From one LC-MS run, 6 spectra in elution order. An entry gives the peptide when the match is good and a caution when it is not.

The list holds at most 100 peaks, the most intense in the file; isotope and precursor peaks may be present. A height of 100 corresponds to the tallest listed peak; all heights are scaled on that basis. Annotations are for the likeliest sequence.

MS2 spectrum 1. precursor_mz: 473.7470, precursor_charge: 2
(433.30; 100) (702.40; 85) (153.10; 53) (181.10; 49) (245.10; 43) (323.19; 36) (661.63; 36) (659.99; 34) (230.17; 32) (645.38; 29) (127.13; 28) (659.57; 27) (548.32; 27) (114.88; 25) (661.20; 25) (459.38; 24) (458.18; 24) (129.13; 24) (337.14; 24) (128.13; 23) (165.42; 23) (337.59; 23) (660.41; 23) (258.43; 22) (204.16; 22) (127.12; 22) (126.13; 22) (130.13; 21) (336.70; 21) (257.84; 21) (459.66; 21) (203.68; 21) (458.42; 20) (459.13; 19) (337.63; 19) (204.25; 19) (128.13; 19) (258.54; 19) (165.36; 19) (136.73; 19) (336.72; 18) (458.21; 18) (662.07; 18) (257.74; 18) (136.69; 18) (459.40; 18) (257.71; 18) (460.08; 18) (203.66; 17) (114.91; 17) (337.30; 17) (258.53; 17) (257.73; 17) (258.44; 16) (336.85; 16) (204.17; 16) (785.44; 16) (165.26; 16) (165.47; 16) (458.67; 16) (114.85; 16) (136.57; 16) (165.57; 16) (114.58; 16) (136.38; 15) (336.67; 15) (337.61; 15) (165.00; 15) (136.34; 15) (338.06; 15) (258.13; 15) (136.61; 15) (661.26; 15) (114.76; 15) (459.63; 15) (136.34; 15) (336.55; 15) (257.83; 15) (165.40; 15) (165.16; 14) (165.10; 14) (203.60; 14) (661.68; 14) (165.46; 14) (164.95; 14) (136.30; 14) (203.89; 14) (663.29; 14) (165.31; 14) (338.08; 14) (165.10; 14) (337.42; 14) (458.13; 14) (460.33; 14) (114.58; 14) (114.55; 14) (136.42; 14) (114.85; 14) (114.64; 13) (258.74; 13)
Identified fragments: no assignments
Candidates: none found

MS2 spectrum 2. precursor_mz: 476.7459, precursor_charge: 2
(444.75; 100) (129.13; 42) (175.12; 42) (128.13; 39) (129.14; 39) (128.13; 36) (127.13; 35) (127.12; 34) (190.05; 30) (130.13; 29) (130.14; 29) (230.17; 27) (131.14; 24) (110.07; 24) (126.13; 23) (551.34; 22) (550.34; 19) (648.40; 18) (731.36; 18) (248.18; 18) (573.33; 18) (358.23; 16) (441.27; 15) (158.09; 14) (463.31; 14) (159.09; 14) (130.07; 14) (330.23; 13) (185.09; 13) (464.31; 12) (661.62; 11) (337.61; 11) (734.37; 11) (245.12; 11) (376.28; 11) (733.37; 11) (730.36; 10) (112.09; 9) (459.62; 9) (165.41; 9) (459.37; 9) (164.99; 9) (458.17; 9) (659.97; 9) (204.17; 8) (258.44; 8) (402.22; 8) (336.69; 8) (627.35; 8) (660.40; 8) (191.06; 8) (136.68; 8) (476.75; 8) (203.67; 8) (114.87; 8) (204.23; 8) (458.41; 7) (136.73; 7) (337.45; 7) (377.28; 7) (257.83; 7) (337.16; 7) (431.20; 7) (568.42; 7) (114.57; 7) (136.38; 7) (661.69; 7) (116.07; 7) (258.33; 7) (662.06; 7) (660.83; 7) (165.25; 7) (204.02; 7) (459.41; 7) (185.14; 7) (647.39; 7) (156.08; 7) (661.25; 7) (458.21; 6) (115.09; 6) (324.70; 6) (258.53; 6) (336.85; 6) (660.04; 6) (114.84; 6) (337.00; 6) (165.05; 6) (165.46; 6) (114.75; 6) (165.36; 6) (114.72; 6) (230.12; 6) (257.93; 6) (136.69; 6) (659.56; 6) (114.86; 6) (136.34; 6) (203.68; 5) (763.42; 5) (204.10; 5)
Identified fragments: no assignments
Candidates: no reliable match

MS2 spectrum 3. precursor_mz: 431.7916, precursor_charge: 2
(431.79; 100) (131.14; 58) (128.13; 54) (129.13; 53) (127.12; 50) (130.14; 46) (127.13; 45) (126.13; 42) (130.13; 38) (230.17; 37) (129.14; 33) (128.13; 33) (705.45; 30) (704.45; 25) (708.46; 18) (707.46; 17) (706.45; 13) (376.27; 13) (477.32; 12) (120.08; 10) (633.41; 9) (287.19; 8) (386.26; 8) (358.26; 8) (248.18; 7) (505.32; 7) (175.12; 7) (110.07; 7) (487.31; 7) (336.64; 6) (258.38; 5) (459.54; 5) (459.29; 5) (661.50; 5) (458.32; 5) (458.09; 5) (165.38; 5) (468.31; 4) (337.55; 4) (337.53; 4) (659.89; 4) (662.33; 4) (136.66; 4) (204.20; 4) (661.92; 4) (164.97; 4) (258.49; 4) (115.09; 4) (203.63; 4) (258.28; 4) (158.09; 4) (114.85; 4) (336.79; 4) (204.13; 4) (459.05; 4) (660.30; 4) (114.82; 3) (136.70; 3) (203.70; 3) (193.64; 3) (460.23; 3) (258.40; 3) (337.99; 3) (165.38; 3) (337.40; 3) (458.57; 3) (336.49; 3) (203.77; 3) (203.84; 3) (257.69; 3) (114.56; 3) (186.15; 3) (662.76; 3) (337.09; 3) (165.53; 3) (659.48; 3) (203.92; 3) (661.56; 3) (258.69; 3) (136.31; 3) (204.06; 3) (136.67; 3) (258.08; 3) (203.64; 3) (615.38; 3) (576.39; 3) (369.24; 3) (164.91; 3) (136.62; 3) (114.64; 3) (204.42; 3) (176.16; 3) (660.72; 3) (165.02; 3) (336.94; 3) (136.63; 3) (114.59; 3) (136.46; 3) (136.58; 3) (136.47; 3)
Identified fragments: no assignments
Candidates: unidentified

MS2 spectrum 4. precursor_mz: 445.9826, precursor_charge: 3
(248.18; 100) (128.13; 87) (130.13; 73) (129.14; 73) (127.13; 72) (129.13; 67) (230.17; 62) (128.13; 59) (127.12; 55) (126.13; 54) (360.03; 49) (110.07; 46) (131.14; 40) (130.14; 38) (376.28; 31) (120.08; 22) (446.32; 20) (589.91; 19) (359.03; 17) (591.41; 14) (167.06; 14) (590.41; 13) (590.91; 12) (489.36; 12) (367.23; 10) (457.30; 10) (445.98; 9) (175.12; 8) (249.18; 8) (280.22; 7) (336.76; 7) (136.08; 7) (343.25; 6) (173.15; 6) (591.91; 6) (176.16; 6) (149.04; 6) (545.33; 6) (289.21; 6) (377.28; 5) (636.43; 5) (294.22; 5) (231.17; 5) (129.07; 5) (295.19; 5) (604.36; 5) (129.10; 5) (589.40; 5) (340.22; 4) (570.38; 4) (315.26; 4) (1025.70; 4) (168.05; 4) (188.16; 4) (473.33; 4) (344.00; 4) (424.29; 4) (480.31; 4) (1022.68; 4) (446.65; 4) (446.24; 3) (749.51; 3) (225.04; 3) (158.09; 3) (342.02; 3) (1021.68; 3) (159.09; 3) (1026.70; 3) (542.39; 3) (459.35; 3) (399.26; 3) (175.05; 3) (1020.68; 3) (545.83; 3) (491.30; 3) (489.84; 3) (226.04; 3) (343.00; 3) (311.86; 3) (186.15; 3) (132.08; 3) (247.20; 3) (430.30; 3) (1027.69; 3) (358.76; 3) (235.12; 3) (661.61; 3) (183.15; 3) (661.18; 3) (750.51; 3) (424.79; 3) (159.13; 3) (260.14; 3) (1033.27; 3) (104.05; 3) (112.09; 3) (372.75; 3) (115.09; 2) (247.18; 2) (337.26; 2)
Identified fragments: no assignments
Candidates: not identified

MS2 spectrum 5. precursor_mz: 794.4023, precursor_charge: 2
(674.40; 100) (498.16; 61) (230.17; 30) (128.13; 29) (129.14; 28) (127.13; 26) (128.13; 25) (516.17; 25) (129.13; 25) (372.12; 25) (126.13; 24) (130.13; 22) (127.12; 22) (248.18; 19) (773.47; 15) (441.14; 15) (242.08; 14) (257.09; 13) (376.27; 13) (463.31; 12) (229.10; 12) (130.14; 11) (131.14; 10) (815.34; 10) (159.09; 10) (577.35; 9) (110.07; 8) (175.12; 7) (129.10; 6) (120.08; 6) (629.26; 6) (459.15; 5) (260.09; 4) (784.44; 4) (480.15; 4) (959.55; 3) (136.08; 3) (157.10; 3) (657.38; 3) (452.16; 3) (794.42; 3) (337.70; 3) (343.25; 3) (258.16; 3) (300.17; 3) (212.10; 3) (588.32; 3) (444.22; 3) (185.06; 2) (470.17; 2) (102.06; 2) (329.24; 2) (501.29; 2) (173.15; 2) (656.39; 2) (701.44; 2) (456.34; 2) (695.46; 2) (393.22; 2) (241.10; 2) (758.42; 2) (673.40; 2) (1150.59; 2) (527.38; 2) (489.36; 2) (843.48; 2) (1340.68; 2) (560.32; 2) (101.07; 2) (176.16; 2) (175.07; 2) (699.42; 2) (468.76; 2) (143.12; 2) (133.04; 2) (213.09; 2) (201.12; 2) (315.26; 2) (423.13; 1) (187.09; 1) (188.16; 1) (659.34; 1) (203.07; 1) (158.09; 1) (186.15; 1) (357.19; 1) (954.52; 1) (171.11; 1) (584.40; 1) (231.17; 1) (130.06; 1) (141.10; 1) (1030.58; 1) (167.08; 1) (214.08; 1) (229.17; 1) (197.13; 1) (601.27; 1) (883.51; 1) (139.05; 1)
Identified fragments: no assignments
Candidates: no peptide assigned

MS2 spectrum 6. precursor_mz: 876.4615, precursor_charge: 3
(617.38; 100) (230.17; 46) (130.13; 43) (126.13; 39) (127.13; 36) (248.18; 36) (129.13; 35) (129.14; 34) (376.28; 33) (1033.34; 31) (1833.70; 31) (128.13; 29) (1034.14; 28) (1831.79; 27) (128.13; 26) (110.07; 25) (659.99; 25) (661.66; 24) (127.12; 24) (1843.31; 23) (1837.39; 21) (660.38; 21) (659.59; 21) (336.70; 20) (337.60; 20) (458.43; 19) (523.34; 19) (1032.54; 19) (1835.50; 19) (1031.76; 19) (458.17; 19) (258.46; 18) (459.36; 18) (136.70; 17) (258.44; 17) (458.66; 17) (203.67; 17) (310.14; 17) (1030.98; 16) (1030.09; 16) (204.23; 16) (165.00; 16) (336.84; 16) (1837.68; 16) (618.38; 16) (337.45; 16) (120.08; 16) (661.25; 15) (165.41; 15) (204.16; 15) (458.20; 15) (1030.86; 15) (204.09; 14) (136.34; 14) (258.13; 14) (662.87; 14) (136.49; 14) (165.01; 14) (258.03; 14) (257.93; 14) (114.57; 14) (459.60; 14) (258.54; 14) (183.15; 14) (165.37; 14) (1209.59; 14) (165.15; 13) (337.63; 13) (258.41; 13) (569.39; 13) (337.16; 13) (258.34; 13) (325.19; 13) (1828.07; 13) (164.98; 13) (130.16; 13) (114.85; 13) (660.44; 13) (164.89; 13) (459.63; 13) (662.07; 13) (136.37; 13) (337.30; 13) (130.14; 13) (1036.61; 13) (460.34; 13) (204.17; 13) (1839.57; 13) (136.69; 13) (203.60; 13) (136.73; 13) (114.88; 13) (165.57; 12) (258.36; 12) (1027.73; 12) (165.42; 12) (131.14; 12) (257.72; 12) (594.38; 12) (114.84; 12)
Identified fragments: no assignments
Candidates: no confident match

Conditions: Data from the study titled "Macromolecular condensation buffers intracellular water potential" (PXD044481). Sample from Mus musculus. Sample details: material: primary lung fibroblasts; tmt channels: control, hypoosmotic, hyperosmotic, low temperature, high temperature (duplicates) mixed in one run. Protein cleavage by trypsin. Which instrument and fragmentation? Q Exactive and HCD.